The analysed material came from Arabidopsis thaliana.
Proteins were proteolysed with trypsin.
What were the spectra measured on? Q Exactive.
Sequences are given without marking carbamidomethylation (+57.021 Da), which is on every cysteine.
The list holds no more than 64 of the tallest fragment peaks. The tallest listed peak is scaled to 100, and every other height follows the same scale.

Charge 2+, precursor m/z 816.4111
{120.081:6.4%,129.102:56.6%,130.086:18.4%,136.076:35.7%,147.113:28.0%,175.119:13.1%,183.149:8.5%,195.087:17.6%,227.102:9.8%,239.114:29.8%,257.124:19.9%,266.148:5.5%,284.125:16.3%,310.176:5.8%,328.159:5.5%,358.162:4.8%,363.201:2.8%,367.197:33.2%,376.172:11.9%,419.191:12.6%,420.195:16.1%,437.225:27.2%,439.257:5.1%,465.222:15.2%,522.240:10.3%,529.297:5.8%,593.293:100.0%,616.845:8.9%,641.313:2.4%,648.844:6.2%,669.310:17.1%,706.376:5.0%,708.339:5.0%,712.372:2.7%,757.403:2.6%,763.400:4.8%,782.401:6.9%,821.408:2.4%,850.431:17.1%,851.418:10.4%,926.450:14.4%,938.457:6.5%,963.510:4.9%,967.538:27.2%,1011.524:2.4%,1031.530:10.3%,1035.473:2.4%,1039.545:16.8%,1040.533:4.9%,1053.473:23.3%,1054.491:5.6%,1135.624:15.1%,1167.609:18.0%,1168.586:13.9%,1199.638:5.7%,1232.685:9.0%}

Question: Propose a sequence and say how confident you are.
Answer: AANAHGFISGLPEGYK, 0.99

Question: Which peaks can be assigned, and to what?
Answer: 120.081: imm. F, 129.102: y(1)-H2O, 130.086: y(1)-NH3, 136.076: imm. Y, 147.113: y(1), 195.087: int HG, 227.102: int PE, 239.114: b(3)-H2O, 257.124: b(3), 284.125: int PEG, 310.176: y(2), 328.159: b(4), 367.197: y(3), 437.225: a(5), 465.222: b(5), 522.240: b(6), 593.293: y(5), 641.313: a(7), 669.310: b(7), 706.376: y(6), 763.400: y(7), 782.401: b(8), 850.431: y(8), 851.418: b(9)-H2O, 926.450: b(10), 963.510: y(9), 1039.545: b(11), 1167.609: y(11)

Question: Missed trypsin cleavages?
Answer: None.

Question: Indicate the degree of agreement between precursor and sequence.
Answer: The error is -1.7 ppm, given a calculated m/z of 816.4125.

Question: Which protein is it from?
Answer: ABC transporter B family member 19 (ABCB19, Q9LJX0), residues 1124 to 1139; the same sequence is also encoded elsewhere (other genes: 3).